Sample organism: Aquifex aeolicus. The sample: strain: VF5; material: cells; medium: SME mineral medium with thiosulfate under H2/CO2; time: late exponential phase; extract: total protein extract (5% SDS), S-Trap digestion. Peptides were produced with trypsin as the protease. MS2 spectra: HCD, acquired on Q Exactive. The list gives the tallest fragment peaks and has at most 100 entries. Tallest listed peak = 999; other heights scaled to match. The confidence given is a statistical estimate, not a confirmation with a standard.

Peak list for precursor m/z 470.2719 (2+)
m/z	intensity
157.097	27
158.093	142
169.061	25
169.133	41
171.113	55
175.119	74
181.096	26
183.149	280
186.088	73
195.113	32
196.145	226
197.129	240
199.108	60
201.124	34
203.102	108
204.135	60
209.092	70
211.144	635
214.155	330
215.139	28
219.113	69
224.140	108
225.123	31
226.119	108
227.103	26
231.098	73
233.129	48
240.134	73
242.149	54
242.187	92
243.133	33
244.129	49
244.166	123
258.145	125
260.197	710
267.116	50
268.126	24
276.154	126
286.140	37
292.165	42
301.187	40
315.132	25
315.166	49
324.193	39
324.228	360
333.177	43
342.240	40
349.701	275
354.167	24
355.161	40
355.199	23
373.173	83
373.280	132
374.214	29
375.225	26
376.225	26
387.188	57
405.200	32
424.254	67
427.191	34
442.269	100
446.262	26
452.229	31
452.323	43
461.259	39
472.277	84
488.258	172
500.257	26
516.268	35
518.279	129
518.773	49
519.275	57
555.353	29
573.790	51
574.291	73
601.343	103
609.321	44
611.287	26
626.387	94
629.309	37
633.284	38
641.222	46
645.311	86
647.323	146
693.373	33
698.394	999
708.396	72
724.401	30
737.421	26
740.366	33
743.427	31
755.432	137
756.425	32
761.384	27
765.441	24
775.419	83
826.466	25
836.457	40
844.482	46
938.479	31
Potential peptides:
#1 QLPLNQAR | confident, 99%
Formula: C40H70N14O12
Theoretical neutral mass: 938.5298 Da
Precursor error: -0.5 ppm
Intensity explained: 29%
Cleavages seen: 5 of 7
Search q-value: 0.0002
Protein match: Uncharacterized protein aq_1974 (aq_1974, O67784)
Residues: 91-98
Precursor neutral mass: 938.529 Da
Stretches of unproven order: Q1-L2, Q6-A7
Peak assignments: 175.119 y1, 374.214 y3, 488.258 y4, 601.343 y5, 698.394 y6, 349.701 y6++, 242.149 b2, 158.093 y1-NH3, 224.140 b2-H2O, 225.123 b2-NH3, 214.155 a2, 324.228 LPL internal
Probable co-eluting peptide: DKEPYKELEEK, 3+, precursor 469.91. Ions: 244.129 b2, 276.154 y2, 373.173 b3, 405.200 y3, 518.279 y4, 633.284 b5, 647.323 y5, 761.384 b6, 775.419 y6, 938.479 y7